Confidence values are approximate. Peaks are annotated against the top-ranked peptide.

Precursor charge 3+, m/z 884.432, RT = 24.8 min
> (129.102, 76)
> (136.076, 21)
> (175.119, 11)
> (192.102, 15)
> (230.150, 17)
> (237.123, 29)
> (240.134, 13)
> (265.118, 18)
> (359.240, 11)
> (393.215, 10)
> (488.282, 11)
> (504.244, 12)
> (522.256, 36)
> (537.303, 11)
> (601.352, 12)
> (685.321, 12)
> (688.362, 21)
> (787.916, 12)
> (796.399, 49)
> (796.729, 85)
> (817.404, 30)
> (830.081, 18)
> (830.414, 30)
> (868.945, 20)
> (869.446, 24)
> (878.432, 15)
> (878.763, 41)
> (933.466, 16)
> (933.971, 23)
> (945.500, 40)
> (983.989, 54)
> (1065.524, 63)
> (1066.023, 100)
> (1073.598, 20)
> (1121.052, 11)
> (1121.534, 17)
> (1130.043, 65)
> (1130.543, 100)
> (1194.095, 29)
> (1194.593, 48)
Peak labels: 175.119 = y1 +R; 359.240 = y3 +LA; 488.282 = y4 +E; 688.362 = y6 +AE; 817.404 = y7 +E; 945.500 = y8 +K; 1073.598 = y9 +K; 537.303 = y9^2+; 601.352 = y10^2+ +K; 868.945 = y14^2+; 933.466 = y15^2+ +E; 983.989 = y16^2+ +T; 1065.524 = y17^2+ +Y; 1130.043 = y18^2+ +E; 1194.095 = y19^2+ +K; 796.399 = y19^3+; 830.081 = y20^3+ +T; 265.118 = b2 +YT; 393.215 = b3 +K; 522.256 = b4 +E; 685.321 = b5 +Y; 1121.534 = y18-17^2+; 504.244 = b4-18; 237.123 = a2; 878.432 = precursor-18^3+; 878.763 = precursor-17^3+; 230.150 = int(TK); 136.076 = Y immonium; 796.729 = y19^3+ isotope; 830.414 = y20^3+ isotope; 869.446 = y14^2+ isotope; 933.971 = y15^2+ isotope; 1066.023 = y17^2+ isotope; 1130.543 = y18^2+ isotope; 1194.593 = y19^2+ isotope
Rank 1: YTKEYTEYNEEKKKEAEELAR
Certainty: 99%
Mods: none
Molecular formula: C116H179N29O42
Calculated mass: 2650.2762 Da
Share of listed intensity explained: 90%
Bonds covered: 15 of 20
From protein: STAM-binding protein (STAMBP, O95630)
Species: Homo sapiens
Precursor neutral mass: 2650.274 Da

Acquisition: Species of origin: Homo sapiens. The protease here was trypsin. Peptides were fragmented with HCD.